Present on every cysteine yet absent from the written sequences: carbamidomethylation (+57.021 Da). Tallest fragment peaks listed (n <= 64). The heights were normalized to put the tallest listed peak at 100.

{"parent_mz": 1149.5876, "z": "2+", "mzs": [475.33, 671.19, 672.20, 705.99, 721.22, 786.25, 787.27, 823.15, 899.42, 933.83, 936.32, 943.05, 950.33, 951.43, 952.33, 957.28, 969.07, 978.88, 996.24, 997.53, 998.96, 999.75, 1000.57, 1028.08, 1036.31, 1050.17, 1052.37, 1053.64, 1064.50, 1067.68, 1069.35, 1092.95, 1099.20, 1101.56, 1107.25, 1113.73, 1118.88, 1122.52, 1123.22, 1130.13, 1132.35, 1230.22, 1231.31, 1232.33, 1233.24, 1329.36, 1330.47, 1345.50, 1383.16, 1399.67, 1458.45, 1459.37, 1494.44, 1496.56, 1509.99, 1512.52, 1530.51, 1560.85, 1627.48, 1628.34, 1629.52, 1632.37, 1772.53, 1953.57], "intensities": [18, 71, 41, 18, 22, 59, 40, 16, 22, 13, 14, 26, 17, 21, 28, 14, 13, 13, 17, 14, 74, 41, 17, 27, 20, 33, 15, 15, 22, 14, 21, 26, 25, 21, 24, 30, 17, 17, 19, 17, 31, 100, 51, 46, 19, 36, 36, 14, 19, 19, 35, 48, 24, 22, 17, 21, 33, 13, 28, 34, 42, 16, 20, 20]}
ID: VTILVNEAEVSDEIDPVEAQK
P(correct): 0.95
Mods: none | Formula: C99H164N24O38 | Precursor error: -1.4 ppm | Matched intensity: 41% | Bonds covered: 9 of 20 | Precursor neutral mass: 2297.161 Da | Stretches of unproven order: V1-L4, N6-A8, S11-D12, P16-K21
What each peak is:
ion	m/z
y6	671.19
y6 isotope	672.20
y7	786.25
b8-NH3	823.15
y8	899.42
y17++	936.32
b9-H2O	951.43
b9-NH3	952.33
b9	969.07
y9	1028.08
y11	1230.22
y11 isotope	1231.31
y12	1329.36
y12 isotope	1330.47
b13	1399.67
y13	1458.45
b14-H2O	1494.44
b14	1512.52
b15	1627.48
b15 isotope	1628.34
y16	1772.53

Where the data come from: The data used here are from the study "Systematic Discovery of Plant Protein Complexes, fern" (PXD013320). organism=Ceratopteris richardii. The peptides result from digestion with trypsin. Recorded on Orbitrap Fusion. MS2 resolution: low (0.5 m/z tolerance).